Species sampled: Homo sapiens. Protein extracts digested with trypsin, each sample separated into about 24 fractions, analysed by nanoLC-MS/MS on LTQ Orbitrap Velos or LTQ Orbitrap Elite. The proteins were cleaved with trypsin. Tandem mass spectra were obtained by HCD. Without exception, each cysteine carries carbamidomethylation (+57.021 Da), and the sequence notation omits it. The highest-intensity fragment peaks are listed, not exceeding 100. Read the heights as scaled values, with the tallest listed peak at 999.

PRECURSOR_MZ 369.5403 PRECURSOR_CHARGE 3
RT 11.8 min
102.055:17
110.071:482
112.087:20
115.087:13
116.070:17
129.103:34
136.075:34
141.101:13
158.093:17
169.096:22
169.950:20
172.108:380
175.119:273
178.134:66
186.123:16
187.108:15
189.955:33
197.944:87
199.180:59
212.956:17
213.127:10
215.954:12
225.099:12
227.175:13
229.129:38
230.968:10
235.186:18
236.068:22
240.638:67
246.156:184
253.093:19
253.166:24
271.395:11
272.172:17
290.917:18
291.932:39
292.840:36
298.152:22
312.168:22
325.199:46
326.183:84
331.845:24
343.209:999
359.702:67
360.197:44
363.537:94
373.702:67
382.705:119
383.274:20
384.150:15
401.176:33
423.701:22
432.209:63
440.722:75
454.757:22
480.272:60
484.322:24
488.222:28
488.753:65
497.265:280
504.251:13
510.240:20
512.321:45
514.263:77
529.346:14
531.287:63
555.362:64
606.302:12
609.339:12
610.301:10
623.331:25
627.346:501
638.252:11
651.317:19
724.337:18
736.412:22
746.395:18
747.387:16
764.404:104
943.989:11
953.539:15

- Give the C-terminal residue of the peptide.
  Arginine, symbol R.

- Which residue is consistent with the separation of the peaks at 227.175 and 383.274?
  The difference is 156.099, which corresponds to arginine (R), residue mass 156.101.

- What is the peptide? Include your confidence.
  LLREDHPAR (very strong, 99%)

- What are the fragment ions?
  102.055 immonium E, 110.071 immonium H, 112.087 immonium R-NH3, 141.101 PA-CO internal, 158.093 y(1)-NH3, 169.096 PA internal, 172.108 y(3)(2+), 175.119 y(1), 199.180 a(2), 225.099 DH-CO internal, 227.175 b(2), 229.129 y(2)-NH3, 240.638 y(4)(2+), 246.156 y(2), 253.093 DH internal, 298.152 y(5)(2+), 325.199 y(3)-H2O, 326.183 y(3)-NH3, 331.845 y(8)(3+), 343.209 y(3), 363.537 parent-H2O(3+), 373.702 b(6)-H2O(2+), 382.705 b(6)(2+), 383.274 b(3), 401.176 RED internal, 432.209 y(7)-NH3(2+), 440.722 y(7)(2+), 480.272 y(4), 484.322 a(4), 488.753 y(8)-NH3(2+), 497.265 y(8)(2+), 512.321 b(4), 514.263 LRED internal, 609.339 b(5)-H2O, 627.346 b(5), 724.337 y(6), 736.412 a(6), 746.395 b(6)-H2O, 764.404 b(6)